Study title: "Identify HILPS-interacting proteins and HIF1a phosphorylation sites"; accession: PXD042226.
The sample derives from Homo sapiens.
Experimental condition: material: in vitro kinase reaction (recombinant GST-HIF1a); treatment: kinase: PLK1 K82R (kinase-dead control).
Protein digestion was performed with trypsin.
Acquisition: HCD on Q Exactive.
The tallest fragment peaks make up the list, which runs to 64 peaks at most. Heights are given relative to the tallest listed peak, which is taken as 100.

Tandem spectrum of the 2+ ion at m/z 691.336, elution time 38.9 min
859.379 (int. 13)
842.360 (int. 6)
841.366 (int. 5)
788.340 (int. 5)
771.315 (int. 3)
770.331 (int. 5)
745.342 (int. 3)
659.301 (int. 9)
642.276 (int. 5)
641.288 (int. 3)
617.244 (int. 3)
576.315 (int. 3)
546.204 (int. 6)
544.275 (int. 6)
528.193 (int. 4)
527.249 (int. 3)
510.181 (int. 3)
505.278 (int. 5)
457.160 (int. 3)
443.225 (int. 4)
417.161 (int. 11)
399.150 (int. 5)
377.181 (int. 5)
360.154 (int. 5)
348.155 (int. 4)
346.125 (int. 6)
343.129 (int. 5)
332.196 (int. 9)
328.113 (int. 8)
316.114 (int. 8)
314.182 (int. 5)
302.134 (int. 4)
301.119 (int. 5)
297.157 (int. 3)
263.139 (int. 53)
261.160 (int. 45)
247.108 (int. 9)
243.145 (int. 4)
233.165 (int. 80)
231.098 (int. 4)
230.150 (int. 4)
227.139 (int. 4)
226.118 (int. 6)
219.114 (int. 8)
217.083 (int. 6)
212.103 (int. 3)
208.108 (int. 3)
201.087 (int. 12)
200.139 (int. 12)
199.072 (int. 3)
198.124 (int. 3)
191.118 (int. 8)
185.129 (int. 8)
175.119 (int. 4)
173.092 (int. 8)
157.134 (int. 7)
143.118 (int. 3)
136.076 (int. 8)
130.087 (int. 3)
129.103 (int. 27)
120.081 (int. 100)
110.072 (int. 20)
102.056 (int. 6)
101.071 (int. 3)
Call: LFAEDTEAKNPF
Match probability: 0.99
Alternative assignments: none
Theoretical neutral mass: 1380.6561 Da | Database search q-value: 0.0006 | Protein's organism: Homo sapiens | Precursor neutral mass: 1380.657 Da | Cleavage: one end was not made by the enzyme
Peak annotations: 102.056 Imm-E, 120.081 Imm-F, 173.092 internal AE-CO, 191.118 internal FA-CO, 199.072 internal DT-H2O, 200.139 internal AK, 201.087 internal AE, 212.103 internal NP, 217.083 internal DT, 219.114 internal FA, 231.098 internal TE, 233.165 a2, 243.145 internal KN, 261.160 b2, 263.139 y2, 302.134 internal TEA, 314.182 internal AKN, 316.114 internal AED, 328.113 internal EDT-H2O, 332.196 b3, 346.125 internal EDT, 348.155 internal FAE, 360.154 y3-NH3, 377.181 y3, 417.161 internal AEDT, 443.225 b4-H2O, 505.278 y4, 576.315 y5, 659.301 b6-H2O, 788.340 b7-H2O, 859.379 b8-H2O